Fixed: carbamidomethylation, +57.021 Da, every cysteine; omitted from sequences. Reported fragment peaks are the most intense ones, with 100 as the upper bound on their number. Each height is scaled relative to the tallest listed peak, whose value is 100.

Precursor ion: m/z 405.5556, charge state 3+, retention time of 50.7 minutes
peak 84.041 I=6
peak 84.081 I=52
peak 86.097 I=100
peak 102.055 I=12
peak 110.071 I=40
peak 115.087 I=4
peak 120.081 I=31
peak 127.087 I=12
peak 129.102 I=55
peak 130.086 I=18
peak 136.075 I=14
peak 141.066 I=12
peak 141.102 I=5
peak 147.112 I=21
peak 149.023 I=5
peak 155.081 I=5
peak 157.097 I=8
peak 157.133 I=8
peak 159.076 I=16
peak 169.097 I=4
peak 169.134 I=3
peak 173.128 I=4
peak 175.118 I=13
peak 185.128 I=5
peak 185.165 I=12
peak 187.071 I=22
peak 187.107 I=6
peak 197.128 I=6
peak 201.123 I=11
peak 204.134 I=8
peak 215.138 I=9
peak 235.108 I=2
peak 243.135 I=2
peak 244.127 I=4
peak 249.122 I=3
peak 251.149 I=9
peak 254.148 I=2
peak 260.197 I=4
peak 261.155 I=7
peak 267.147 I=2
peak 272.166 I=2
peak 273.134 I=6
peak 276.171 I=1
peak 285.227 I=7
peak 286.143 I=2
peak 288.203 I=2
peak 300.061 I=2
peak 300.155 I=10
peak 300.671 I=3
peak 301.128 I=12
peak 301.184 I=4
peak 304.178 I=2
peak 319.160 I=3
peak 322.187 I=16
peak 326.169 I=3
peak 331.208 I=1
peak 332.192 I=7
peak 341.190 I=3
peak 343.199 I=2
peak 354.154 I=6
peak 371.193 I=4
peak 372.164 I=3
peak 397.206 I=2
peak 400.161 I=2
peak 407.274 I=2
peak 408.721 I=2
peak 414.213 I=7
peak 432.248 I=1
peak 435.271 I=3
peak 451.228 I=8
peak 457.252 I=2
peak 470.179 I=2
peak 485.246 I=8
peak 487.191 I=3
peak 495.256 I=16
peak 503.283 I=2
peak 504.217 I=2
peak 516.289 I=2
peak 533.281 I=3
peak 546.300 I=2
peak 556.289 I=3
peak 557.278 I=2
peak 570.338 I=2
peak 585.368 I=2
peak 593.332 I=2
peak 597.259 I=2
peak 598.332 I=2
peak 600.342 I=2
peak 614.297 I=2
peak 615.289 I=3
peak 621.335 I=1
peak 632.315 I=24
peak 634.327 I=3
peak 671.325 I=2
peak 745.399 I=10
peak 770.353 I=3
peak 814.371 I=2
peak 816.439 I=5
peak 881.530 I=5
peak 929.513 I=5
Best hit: VGELALHYANK (99%)
Mods: none
Calculated monoisotopic mass: 1213.6455 Da
Precursor mass error: -0.5 ppm
Share of listed intensity explained: 67%
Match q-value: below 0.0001
From protein: T-complex protein 1 subunit theta (G4VPS5)
Taxon: Schistosoma mansoni
What each peak is: 84.081: imm. K-17 | 86.097: imm. L/I | 102.055: imm. E | 110.071: imm. H | 129.102: a2 | 130.086: y1-17 | 136.075: imm. Y | 147.112: y1 | 157.097: b2 | 157.133: internal-LA-28 | 159.076: internal-GE-28 | 185.128: internal-LA | 187.071: internal-GE | 215.138: internal-EL-28 | 235.108: internal-YA | 243.135: internal-EL | 244.127: y2-17 | 251.149: internal-LH | 261.155: y2 | 273.134: internal-HY-28 | 286.143: b3 | 300.155: internal-GEL | 301.128: internal-HY | 322.187: internal-ALH | 332.192: y3 | 371.193: internal-GELA | 372.164: internal-HYA | 408.721: y7^2 | 414.213: internal-LHY | 435.271: internal-LALH | 485.246: internal-ALHY | 495.256: y4 | 615.289: y5-17 | 632.315: y5 | 745.399: y6 | 816.439: y7 | 929.513: y8

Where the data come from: The material is from Schistosoma mansoni. Recorded for this sample: material: male head; time: adult, 45 days after mouse infection; sex: male. Peptides were produced with trypsin as the protease.